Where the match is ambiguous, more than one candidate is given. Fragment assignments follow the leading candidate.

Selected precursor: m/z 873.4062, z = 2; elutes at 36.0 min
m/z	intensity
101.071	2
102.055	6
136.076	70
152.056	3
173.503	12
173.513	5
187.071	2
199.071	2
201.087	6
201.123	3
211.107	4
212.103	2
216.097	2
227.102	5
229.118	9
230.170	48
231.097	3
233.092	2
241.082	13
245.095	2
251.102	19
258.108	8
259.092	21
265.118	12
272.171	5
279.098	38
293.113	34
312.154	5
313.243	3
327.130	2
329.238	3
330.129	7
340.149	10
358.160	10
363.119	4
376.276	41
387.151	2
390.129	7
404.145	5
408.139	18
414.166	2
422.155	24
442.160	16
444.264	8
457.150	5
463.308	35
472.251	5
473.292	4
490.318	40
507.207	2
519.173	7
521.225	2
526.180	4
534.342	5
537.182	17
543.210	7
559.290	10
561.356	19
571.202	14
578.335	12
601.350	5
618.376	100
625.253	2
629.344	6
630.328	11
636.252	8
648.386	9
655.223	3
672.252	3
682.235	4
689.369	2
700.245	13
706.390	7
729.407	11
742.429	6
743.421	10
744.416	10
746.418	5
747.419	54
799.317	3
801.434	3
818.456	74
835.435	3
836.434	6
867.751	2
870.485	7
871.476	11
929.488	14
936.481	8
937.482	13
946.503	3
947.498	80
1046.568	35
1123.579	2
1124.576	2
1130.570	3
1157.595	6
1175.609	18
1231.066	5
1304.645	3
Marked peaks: y1+ (376.276); y2+ (490.318); y3+ (561.356); y4+ (618.376); y5+ (747.419); y6+ (818.456); y7+ (947.498); y8+ (1046.568); y9+ (1175.609); y10+ (1304.645); b2+ (279.098); b3+ (442.160); b4+ (571.202); b5+ (700.245); b6+ (799.317); y2-NH3+ (473.292); y4-NH3+ (601.350); y5-H2O+ (729.407); y6-NH3+ (801.434); y7-H2O+ (929.488); y9-H2O+ (1157.595); b5-H2O+ (682.235); a2+ (251.102); a3+ (414.166); a4+ (543.210); a5+ (672.252); int. EG (187.071); int. EA (201.087); int. EV-CO (201.123); int. EV-H2O (211.107); int. EV (229.118); int. EE-CO (231.097); int. EE-H2O (241.082); int. AEG (258.108); int. EE (259.092); int. YE-CO (265.118); int. YE (293.113); int. EAE (330.129); int. EEV-H2O (340.149); int. EEV (358.160); int. EAEG (387.151); int. DYE-H2O (390.129); int. YEE-H2O (404.145); int. DYE (408.139); int. YEE (422.155); int. YEEV (521.225); int. DYEE (537.182); imm. E (102.055); imm. Y (136.076); tag ion (230.170)
Hits:
1) YDYEEVEAEGANK(tmt)	firm
Modifications: a TMT 6/10/11-plex tag on K13; Monoisotopic mass: 1744.7995 Da; Precursor error: -0.9 ppm; Source protein: Phosphoglucomutase-1 (PGM1, P36871); Location: 428-440; Organism: Homo sapiens; Neutral mass: 1744.798 Da; Stretches of unproven order: Y1-D2

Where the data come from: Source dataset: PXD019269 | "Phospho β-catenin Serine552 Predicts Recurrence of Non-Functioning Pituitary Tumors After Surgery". The analysed material came from Homo sapiens. Sample conditions: material: pituitary tumour tissue; clinical group: non-functioning pituitary tumour; extract: TiO2 phosphopeptide enrichment; tmt channels: non-invasive/non-recurrent (126), invasive (127, 129), recurrent (130); fraction: bRPLC fraction 9. Protein cleavage by trypsin. Measured on LTQ Orbitrap (HCD).